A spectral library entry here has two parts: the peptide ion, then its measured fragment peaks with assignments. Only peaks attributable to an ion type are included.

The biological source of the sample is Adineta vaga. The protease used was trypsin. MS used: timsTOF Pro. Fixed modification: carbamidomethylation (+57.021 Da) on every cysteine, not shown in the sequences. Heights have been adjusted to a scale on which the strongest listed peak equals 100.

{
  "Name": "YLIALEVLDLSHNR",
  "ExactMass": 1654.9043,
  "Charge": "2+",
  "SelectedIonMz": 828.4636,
  "mz": [854.4476,1082.5544,741.3657,953.5123,277.1547,461.2783,1195.6429,390.2409,690.3891,626.3358,1266.6750,633.8454,703.4066,802.4752,513.2550,249.1610,546.3685,298.2118,1380.7751,819.9551,574.3582,413.2423,598.3250,289.1619,1379.7622,675.4096,426.2183,1030.5876,541.7840,314.1694,724.3326,1065.5273,746.9196,477.2597],
  "h": [100,90,85,74,63,54,48,47,45,42,38,33,33,27,24,24,14,13,11,11,11,11,10,9,8,8,7,7,7,6,6,6,6,6],
  "assignment": ["y7","y9","y6","y8","b2","b4","y10","b3","y12(2+)","y5","y11","y11(2+)","b6","b7","y4","a2","a5","internal-LIA","y12 13C","prec-17(2+)","b5","internal-ALEV","y10(2+)","y2","y12","a6","y3","b9","y9(2+)","internal-ALE","y6-17","y9-17","y13(2+)","y8(2+)"]
}
Chance of being right: 99%

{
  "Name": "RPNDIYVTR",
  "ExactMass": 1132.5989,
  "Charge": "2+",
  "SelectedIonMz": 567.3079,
  "mz": [558.7961,483.2296,651.3820,977.5060,759.3774,558.3022,538.2947,596.3161,830.4531,880.4564,959.4978,579.2957,466.2060,259.1366,941.4771,858.4559,258.1570,506.2271,440.2142],
  "h": [100,39,31,28,25,21,16,14,14,11,10,9,9,6,6,4,3,3,3],
  "assignment": ["prec-17(2+)","b4","y5","y8","b6","prec-18(2+)","y4","b5","a7","y7","b8","b5-17","b4-17","y2-17","b8-18","b7","y2-18","internal-NDIY","internal-PNDI"]
}
Chance of being right: 99%

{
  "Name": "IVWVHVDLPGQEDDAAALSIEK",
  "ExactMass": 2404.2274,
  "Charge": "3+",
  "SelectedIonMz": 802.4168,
  "mz": [962.5432,722.3532,1032.5222,731.4312,660.3913,917.4955,849.4626,713.8408,642.2337,1161.5652,589.3575,1097.0438,1116.6143,713.3521,678.3602,796.4094,831.4517,873.4286,779.3983,622.8481,934.5486,476.2737,778.8972,1143.5536,283.1381,636.3079],
  "h": [100,93,57,52,34,34,32,23,22,22,21,20,11,11,11,11,11,11,10,10,9,8,8,8,7,7],
  "assignment": ["b8","y14(2+)","y10","y7","y6","y9","b7","y14-17(2+)","internal-PGQEDD","y11","y5","y20(2+)","b10","y14-18(2+)","b12-18(2+)","prec-18(3+)","b7-18","b16(2+)","y15(2+) 13C","b11(2+)","a8","y4","y15(2+)","y11-18","internal-PGQ","y12-18(2+)"]
}
Chance of being right: 99%